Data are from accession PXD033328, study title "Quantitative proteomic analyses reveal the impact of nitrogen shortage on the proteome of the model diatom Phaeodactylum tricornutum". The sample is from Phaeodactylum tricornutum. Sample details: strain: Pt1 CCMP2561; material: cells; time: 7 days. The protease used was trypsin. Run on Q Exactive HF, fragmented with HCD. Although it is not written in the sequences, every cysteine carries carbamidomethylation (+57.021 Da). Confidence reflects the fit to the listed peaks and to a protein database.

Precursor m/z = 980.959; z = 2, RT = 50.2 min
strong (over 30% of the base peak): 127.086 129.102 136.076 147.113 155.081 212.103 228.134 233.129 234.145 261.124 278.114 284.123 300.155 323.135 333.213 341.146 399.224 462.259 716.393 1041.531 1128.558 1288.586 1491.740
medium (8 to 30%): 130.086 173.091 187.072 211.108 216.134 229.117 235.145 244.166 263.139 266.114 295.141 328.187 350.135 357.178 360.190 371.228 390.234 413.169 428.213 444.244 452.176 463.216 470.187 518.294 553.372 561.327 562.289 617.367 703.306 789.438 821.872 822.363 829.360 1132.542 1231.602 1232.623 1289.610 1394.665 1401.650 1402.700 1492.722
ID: GPGEEPYVNNDDLVEVSK [0.99]
Monoisotopic mass: 1959.9062 Da | Protein: Uncharacterized protein (PTTT1_LOCUS10965, A0A8J9S1B2) | Protein positions: 170-187 | Organism: Phaeodactylum tricornutum | Order taken from the database: G1-P2, N9-D11, D12-L13
Fragment matches:
mz,ion
127.086,a2
129.102,y1-H2O
130.086,y1-NH3
136.076,immonium Y
147.113,y1
155.081,b2
212.103,b3
216.134,y2-H2O
234.145,y2
266.114,int. PGE-H2O
284.123,int. PGE
323.135,b4-H2O
328.187,int. DLV
333.213,y3
341.146,b4
360.190,int. PYV
413.169,int. PGEE
444.244,y4-H2O
452.176,b5-H2O
462.259,y4
470.187,b5
561.327,y5
703.306,int. PYVNND
789.438,y7
829.360,b8
1132.542,y10
1231.602,y11
1394.665,y12
1491.740,y13